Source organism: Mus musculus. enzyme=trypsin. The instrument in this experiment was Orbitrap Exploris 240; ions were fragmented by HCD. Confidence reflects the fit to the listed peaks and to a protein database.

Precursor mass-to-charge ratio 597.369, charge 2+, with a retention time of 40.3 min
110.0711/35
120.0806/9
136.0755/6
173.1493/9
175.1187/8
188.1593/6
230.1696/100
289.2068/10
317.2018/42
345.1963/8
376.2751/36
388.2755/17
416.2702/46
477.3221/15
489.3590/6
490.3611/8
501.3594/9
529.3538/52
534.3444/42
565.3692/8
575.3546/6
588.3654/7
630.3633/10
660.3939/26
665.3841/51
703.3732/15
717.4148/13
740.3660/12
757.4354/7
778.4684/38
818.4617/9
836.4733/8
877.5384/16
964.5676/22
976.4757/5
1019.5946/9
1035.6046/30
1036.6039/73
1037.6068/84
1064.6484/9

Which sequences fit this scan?
  (tmt)-SVLMGTK(tmt) | firm

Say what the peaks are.
230.1696 is whole tag; 289.2068 is a1+; 317.2018 is b1+; 376.2751 is y1+; 388.2755 is a2+; 416.2702 is b2+; 477.3221 is y2+; 501.3594 is a3+; 529.3538 is b3+; 534.3444 is y3+; 588.3654 is parent-H2O++; 660.3939 is b4+; 665.3841 is y4+; 717.4148 is b5+; 778.4684 is y5+; 818.4617 is b6+; 877.5384 is y6+

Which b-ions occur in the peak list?
b1, b2, b3, b4, b5 and b6.

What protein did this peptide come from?
Perilipin-4 (Plin4, O88492), residues 422 to 428.

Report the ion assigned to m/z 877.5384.
m/z 877.5384 corresponds to y6+, i.e. the last 6 residues (VLMGTK), charge 1+.

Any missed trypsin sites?
Missed cleavages: none.